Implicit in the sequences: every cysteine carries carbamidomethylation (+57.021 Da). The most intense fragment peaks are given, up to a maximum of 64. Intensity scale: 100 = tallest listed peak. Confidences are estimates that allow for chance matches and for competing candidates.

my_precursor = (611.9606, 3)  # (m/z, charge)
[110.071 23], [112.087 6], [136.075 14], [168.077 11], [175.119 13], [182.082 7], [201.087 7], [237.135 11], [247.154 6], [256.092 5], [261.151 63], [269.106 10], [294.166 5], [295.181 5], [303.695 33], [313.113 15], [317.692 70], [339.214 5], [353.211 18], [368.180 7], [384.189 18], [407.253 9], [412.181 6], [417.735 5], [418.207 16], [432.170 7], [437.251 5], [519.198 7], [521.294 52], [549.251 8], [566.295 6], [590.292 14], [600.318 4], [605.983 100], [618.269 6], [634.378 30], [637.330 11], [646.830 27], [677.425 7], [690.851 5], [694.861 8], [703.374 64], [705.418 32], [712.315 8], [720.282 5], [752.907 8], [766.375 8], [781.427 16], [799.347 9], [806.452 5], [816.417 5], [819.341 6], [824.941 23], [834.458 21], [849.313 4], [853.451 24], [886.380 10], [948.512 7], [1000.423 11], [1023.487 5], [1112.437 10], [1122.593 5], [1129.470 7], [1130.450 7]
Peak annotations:
imm(H)	110.071
imm(R-NH3)	112.087
imm(Y)	136.075
y1	182.082
internal-AE	201.087
internal-HV	237.135
b4++	261.151
internal-MH	269.106
b2	294.166
b5++	317.692
b6++	353.211
b3	407.253
b7++	417.735
y3	418.207
internal-YMH	432.170
b4	521.294
y4	549.251
b5	634.378
a6	677.425
b6	705.418
y5	712.315
y6	799.347
b7	834.458
y7	886.380
b8	948.512
y8	1000.423
y9-NH3	1112.437
y9	1129.470
Likeliest peptide: RHLNLAENSSYMHVY (99%)
PTMs: none
Backbone bonds with an ion: 12 of 14
Species: Mus musculus
Measured neutral mass: 1832.860 Da
Order not shown by the fragments: R1-H2, H13-V14

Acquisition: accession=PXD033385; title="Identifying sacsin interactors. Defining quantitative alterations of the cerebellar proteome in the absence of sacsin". Species in the dataset: Homo sapiens and Mus musculus. Sample conditions: strain: C57BL/6; material: cerebellum; genotype: Sacs knockout; extract: whole tissue lysate (8 M urea); method: Orbitrap Exploris 480. Proteolysis: trypsin. Peptides were fragmented with HCD.